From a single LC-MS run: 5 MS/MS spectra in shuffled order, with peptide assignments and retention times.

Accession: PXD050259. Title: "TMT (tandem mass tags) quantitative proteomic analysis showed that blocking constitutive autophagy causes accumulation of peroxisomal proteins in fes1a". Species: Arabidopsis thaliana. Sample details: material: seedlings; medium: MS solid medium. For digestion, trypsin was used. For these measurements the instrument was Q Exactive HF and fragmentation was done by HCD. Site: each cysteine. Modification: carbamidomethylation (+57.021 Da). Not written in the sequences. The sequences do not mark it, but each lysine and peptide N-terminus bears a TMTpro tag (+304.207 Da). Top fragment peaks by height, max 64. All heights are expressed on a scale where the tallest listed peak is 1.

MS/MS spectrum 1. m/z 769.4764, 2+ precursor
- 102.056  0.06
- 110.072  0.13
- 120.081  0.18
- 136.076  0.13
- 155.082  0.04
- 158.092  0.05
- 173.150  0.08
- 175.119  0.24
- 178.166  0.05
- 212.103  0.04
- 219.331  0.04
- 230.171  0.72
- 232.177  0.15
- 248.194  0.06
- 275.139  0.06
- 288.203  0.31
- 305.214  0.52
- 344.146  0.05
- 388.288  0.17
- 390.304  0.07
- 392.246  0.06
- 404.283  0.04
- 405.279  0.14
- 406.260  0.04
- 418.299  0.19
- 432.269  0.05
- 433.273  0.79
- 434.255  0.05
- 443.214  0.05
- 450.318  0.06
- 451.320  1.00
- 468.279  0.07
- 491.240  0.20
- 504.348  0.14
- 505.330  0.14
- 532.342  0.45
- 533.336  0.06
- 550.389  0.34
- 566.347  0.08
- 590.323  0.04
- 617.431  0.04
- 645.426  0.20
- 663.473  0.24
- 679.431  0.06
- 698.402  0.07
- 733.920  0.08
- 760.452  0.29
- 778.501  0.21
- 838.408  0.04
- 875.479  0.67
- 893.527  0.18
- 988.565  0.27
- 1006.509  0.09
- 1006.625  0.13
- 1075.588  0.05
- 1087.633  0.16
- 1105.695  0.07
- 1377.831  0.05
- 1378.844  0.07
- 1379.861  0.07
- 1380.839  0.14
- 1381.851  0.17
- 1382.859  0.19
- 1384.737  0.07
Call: QVIDDIVK [confident, 99%]
Fragment matches:
- 102.056  0.06 ?
- 110.072  0.13 ?
- 120.081  0.18 ?
- 136.076  0.13 ?
- 155.082  0.04 ?
- 158.092  0.05 ?
- 173.150  0.08 ?
- 175.119  0.24 ?
- 178.166  0.05 ?
- 212.103  0.04 ?
- 219.331  0.04 ?
- 230.171  0.72 ?
- 232.177  0.15 ?
- 248.194  0.06 ?
- 275.139  0.06 ?
- 288.203  0.31 ?
- 305.214  0.52 cleaved tag
- 344.146  0.05 int IDD
- 388.288  0.17 ?
- 390.304  0.07 ?
- 392.246  0.06 ?
- 404.283  0.04 ?
- 405.279  0.14 a1
- 406.260  0.04 ?
- 418.299  0.19 ?
- 432.269  0.05 ?
- 433.273  0.79 b1
- 434.255  0.05 ?
- 443.214  0.05 int VIDD
- 450.318  0.06 ?
- 451.320  1.00 y1
- 468.279  0.07 ?
- 491.240  0.20 ?
- 504.348  0.14 a2
- 505.330  0.14 ?
- 532.342  0.45 b2
- 533.336  0.06 ?
- 550.389  0.34 y2
- 566.347  0.08 ?
- 590.323  0.04 ?
- 617.431  0.04 a3
- 645.426  0.20 b3
- 663.473  0.24 y3
- 679.431  0.06 ?
- 698.402  0.07 ?
- 733.920  0.08 ?
- 760.452  0.29 b4
- 778.501  0.21 y4
- 838.408  0.04 ?
- 875.479  0.67 b5
- 893.527  0.18 y5
- 988.565  0.27 b6
- 1006.509  0.09 ?
- 1006.625  0.13 ?
- 1075.588  0.05 ?
- 1087.633  0.16 b7
- 1105.695  0.07 ?
- 1377.831  0.05 ?
- 1378.844  0.07 ?
- 1379.861  0.07 ?
- 1380.839  0.14 ?
- 1381.851  0.17 ?
- 1382.859  0.19 ?
- 1384.737  0.07 ?
RT (min): 65.4

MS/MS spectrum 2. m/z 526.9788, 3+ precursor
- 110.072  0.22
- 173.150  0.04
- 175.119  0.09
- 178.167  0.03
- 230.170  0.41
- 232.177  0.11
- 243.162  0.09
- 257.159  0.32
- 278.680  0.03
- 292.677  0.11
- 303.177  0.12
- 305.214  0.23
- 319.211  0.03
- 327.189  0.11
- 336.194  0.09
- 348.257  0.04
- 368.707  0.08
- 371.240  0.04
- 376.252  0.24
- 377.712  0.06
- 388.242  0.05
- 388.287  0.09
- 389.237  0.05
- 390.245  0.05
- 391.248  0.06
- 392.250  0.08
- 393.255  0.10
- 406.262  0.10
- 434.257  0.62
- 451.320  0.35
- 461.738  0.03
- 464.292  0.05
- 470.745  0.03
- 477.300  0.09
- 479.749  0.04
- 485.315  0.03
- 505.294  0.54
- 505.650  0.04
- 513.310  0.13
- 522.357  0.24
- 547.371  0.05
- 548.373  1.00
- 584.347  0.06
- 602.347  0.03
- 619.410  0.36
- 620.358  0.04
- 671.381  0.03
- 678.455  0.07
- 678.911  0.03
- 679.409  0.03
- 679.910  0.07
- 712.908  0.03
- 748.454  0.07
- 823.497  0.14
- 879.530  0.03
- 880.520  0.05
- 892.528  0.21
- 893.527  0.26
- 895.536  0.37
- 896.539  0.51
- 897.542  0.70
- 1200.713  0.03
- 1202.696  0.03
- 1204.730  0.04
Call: AHASTEGVAK [probable, 90%]
Fragment matches:
- 110.072  0.22 immonium H
- 173.150  0.04 ?
- 175.119  0.09 ?
- 178.167  0.03 ?
- 230.170  0.41 ?
- 232.177  0.11 ?
- 243.162  0.09 ?
- 257.159  0.32 b2++
- 278.680  0.03 ?
- 292.677  0.11 b3++
- 303.177  0.12 ?
- 305.214  0.23 cleaved tag
- 319.211  0.03 ?
- 327.189  0.11 b4-H2O++
- 336.194  0.09 b4++
- 348.257  0.04 a1
- 368.707  0.08 ?
- 371.240  0.04 ?
- 376.252  0.24 b1
- 377.712  0.06 b5-H2O++
- 388.242  0.05 ?
- 388.287  0.09 ?
- 389.237  0.05 ?
- 390.245  0.05 ?
- 391.248  0.06 ?
- 392.250  0.08 ?
- 393.255  0.10 ?
- 406.262  0.10 ?
- 434.257  0.62 ?
- 451.320  0.35 y1
- 461.738  0.03 ?
- 464.292  0.05 ?
- 470.745  0.03 b7-H2O++
- 477.300  0.09 ?
- 479.749  0.04 b7++
- 485.315  0.03 a2
- 505.294  0.54 ?
- 505.650  0.04 ?
- 513.310  0.13 b2
- 522.357  0.24 y2
- 547.371  0.05 ?
- 548.373  1.00 ?
- 584.347  0.06 b3
- 602.347  0.03 ?
- 619.410  0.36 ?
- 620.358  0.04 ?
- 671.381  0.03 b4
- 678.455  0.07 ?
- 678.911  0.03 ?
- 679.409  0.03 ?
- 679.910  0.07 ?
- 712.908  0.03 ?
- 748.454  0.07 ?
- 823.497  0.14 ?
- 879.530  0.03 ?
- 880.520  0.05 ?
- 892.528  0.21 ?
- 893.527  0.26 ?
- 895.536  0.37 ?
- 896.539  0.51 ?
- 897.542  0.70 ?
- 1200.713  0.03 ?
- 1202.696  0.03 ?
- 1204.730  0.04 ?
RT (min): 21.5

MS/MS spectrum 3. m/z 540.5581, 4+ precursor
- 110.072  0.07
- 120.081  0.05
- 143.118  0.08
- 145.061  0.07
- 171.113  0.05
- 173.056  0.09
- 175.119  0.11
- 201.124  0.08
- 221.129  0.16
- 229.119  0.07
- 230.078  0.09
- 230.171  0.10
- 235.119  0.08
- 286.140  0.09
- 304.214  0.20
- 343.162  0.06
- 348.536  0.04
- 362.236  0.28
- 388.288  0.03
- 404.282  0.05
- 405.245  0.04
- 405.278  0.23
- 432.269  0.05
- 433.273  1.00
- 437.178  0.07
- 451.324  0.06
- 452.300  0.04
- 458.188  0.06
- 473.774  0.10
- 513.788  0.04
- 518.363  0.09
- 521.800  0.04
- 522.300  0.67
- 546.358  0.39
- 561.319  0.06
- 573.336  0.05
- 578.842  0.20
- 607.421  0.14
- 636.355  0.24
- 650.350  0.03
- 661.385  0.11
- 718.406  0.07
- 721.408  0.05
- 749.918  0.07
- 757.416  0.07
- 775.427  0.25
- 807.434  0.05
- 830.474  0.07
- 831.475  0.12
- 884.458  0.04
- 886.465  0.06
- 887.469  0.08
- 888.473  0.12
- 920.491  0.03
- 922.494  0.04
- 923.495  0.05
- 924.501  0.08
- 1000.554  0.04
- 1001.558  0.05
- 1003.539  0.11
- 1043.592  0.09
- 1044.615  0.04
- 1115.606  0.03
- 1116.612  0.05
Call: GALDGGLDIPHSDKR [confident, 99%]
Fragment matches:
- 110.072  0.07 immonium H
- 120.081  0.05 ?
- 143.118  0.08 int GL-CO
- 145.061  0.07 int DG-CO
- 171.113  0.05 int GL
- 173.056  0.09 int DG
- 175.119  0.11 y1
- 201.124  0.08 int LD-CO
- 221.129  0.16 ?
- 229.119  0.07 int LD
- 230.078  0.09 int DGG
- 230.171  0.10 ?
- 235.119  0.08 int PH
- 286.140  0.09 int LDG
- 304.214  0.20 y2++
- 343.162  0.06 int LDGG
- 348.536  0.04 y6+++
- 362.236  0.28 b1
- 388.288  0.03 ?
- 404.282  0.05 ?
- 405.245  0.04 y4++
- 405.278  0.23 a2
- 432.269  0.05 ?
- 433.273  1.00 b2
- 437.178  0.07 int PHSD
- 451.324  0.06 ?
- 452.300  0.04 ?
- 458.188  0.06 ?
- 473.774  0.10 y5++
- 513.788  0.04 y6-NH3++
- 518.363  0.09 a3
- 521.800  0.04 ?
- 522.300  0.67 y6++
- 546.358  0.39 b3
- 561.319  0.06 ?
- 573.336  0.05 ?
- 578.842  0.20 y7++
- 607.421  0.14 y2
- 636.355  0.24 y8++
- 650.350  0.03 ?
- 661.385  0.11 b4
- 718.406  0.07 b5
- 721.408  0.05 y10++
- 749.918  0.07 y11++
- 757.416  0.07 b6-H2O
- 775.427  0.25 b6
- 807.434  0.05 y12++
- 830.474  0.07 ?
- 831.475  0.12 ?
- 884.458  0.04 ?
- 886.465  0.06 ?
- 887.469  0.08 ?
- 888.473  0.12 ?
- 920.491  0.03 ?
- 922.494  0.04 ?
- 923.495  0.05 ?
- 924.501  0.08 ?
- 1000.554  0.04 ?
- 1001.558  0.05 ?
- 1003.539  0.11 b8
- 1043.592  0.09 y6
- 1044.615  0.04 ?
- 1115.606  0.03 ?
- 1116.612  0.05 ?
RT (min): 46.1

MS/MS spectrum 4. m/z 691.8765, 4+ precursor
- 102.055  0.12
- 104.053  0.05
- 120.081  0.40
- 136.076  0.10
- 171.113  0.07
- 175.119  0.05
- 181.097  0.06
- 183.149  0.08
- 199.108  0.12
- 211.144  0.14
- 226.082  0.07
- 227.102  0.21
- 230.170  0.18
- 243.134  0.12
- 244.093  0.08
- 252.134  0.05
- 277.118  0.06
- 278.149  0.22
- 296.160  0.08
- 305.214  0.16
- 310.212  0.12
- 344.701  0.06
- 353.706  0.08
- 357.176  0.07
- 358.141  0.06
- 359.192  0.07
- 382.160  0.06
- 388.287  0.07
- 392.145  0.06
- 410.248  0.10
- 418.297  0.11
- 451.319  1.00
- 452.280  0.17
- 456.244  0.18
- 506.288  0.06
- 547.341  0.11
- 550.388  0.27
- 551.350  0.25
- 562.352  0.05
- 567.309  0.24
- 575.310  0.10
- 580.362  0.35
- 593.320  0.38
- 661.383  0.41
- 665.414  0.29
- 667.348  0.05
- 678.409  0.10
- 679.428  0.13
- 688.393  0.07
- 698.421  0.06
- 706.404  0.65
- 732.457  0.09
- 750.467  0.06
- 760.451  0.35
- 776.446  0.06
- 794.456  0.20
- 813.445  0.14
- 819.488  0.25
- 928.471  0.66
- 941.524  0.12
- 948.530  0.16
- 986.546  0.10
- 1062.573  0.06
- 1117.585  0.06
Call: IENVPEMPLVVSDSAEAVEK [confident, 99%]
Fragment matches:
- 102.055  0.12 immonium E
- 104.053  0.05 immonium M
- 120.081  0.40 ?
- 136.076  0.10 ?
- 171.113  0.07 ?
- 175.119  0.05 ?
- 181.097  0.06 ?
- 183.149  0.08 ?
- 199.108  0.12 ?
- 211.144  0.14 ?
- 226.082  0.07 ?
- 227.102  0.21 ?
- 230.170  0.18 ?
- 243.134  0.12 ?
- 244.093  0.08 ?
- 252.134  0.05 ?
- 277.118  0.06 ?
- 278.149  0.22 ?
- 296.160  0.08 ?
- 305.214  0.16 cleaved tag
- 310.212  0.12 int PLV
- 344.701  0.06 ?
- 353.706  0.08 ?
- 357.176  0.07 ?
- 358.141  0.06 int PEM
- 359.192  0.07 ?
- 382.160  0.06 ?
- 388.287  0.07 ?
- 392.145  0.06 ?
- 410.248  0.10 ?
- 418.297  0.11 b1
- 451.319  1.00 y1
- 452.280  0.17 ?
- 456.244  0.18 ?
- 506.288  0.06 ?
- 547.341  0.11 b2
- 550.388  0.27 ?
- 551.350  0.25 ?
- 562.352  0.05 y2-H2O
- 567.309  0.24 ?
- 575.310  0.10 ?
- 580.362  0.35 y2
- 593.320  0.38 ?
- 661.383  0.41 b3
- 665.414  0.29 ?
- 667.348  0.05 int PEMPLV
- 678.409  0.10 ?
- 679.428  0.13 y3
- 688.393  0.07 ?
- 698.421  0.06 ?
- 706.404  0.65 ?
- 732.457  0.09 y4-H2O
- 750.467  0.06 y4
- 760.451  0.35 b4
- 776.446  0.06 ?
- 794.456  0.20 ?
- 813.445  0.14 ?
- 819.488  0.25 ?
- 928.471  0.66 ?
- 941.524  0.12 ?
- 948.530  0.16 ?
- 986.546  0.10 b6
- 1062.573  0.06 ?
- 1117.585  0.06 b7
RT (min): 76.4

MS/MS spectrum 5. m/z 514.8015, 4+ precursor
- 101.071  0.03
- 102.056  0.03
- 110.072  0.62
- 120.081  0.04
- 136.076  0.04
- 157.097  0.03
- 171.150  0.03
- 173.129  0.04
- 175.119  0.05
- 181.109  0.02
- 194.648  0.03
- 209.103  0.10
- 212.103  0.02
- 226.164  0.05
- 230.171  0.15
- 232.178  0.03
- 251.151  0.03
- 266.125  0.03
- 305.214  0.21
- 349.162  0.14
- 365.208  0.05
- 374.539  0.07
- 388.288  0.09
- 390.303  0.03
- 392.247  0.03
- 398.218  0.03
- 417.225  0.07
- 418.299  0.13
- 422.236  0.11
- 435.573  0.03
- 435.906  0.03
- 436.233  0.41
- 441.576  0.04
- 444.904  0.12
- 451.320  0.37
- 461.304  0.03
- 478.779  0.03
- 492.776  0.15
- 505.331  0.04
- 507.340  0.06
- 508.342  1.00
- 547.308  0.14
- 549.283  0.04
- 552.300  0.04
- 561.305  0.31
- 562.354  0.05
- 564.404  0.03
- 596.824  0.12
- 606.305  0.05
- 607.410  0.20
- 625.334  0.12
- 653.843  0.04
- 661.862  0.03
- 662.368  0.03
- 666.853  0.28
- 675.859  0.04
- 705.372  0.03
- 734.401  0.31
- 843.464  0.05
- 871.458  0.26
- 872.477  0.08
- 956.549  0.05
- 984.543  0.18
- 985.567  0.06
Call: LSGGDHIHAGTVVGK [confident, 99%]
Fragment matches:
- 101.071  0.03 ?
- 102.056  0.03 ?
- 110.072  0.62 immonium H
- 120.081  0.04 ?
- 136.076  0.04 ?
- 157.097  0.03 int VG
- 171.150  0.03 ?
- 173.129  0.04 ?
- 175.119  0.05 ?
- 181.109  0.02 int HA-CO
- 194.648  0.03 ?
- 209.103  0.10 int HA
- 212.103  0.02 ?
- 226.164  0.05 y1++
- 230.171  0.15 ?
- 232.178  0.03 ?
- 251.151  0.03 int HI
- 266.125  0.03 int HAG
- 305.214  0.21 cleaved tag
- 349.162  0.14 ?
- 365.208  0.05 ?
- 374.539  0.07 b8+++
- 388.288  0.09 ?
- 390.303  0.03 a1
- 392.247  0.03 ?
- 398.218  0.03 b9+++
- 417.225  0.07 b10+++
- 418.299  0.13 b1
- 422.236  0.11 ?
- 435.573  0.03 ?
- 435.906  0.03 ?
- 436.233  0.41 b6++
- 441.576  0.04 ?
- 444.904  0.12 ?
- 451.320  0.37 y1
- 461.304  0.03 ?
- 478.779  0.03 ?
- 492.776  0.15 b7++
- 505.331  0.04 b2
- 507.340  0.06 ?
- 508.342  1.00 y2
- 547.308  0.14 ?
- 549.283  0.04 ?
- 552.300  0.04 b8-H2O++
- 561.305  0.31 b8++
- 562.354  0.05 b3
- 564.404  0.03 ?
- 596.824  0.12 b9++
- 606.305  0.05 ?
- 607.410  0.20 y3
- 625.334  0.12 b10++
- 653.843  0.04 ?
- 661.862  0.03 ?
- 662.368  0.03 ?
- 666.853  0.28 b11-H2O++
- 675.859  0.04 b11++
- 705.372  0.03 ?
- 734.401  0.31 b5
- 843.464  0.05 a6
- 871.458  0.26 b6
- 872.477  0.08 ?
- 956.549  0.05 a7
- 984.543  0.18 b7
- 985.567  0.06 ?
RT (min): 39.4